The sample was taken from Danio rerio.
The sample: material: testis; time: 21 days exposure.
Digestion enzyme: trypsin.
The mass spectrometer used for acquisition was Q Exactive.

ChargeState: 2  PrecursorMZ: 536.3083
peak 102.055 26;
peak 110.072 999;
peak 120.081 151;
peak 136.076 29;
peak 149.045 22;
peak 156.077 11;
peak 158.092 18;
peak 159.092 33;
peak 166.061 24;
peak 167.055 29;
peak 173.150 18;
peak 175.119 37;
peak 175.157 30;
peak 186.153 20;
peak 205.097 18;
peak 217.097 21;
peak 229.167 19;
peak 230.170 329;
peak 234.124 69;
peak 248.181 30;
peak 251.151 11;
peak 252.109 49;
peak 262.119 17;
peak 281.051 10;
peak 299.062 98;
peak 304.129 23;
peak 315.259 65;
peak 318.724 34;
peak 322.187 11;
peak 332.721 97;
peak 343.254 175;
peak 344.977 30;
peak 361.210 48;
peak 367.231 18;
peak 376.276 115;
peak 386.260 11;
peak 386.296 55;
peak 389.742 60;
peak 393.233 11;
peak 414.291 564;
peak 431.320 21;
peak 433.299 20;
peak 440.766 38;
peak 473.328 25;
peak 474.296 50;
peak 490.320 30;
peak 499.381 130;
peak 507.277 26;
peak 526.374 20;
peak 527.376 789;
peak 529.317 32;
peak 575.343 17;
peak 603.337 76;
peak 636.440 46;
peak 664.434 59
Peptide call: [TMT6plex]-LALHNFGA 75%; or other 25%
Observed mass: 1070.602 Da
Peak annotations:
| m/z | ion |
|---|---|
| 110.072 | immonium H |
| 527.376 | b3 |
| 414.291 | b2 |
| 230.170 | tag ion |
| 343.254 | b1 |
| 120.081 | immonium F |
| 499.381 | a3 |
| 332.721 | b4++ |
| 234.124 | internal-NF-CO |
| 315.259 | a1 |
| 389.742 | b5++ |
| 664.434 | b4 |
| 386.296 | a2 |
| 252.109 | internal-HN |
| 636.440 | a4 |
| 205.097 | internal-FG |
| 262.119 | internal-NF |
| 251.151 | internal-LH |
| 322.187 | internal-ALH |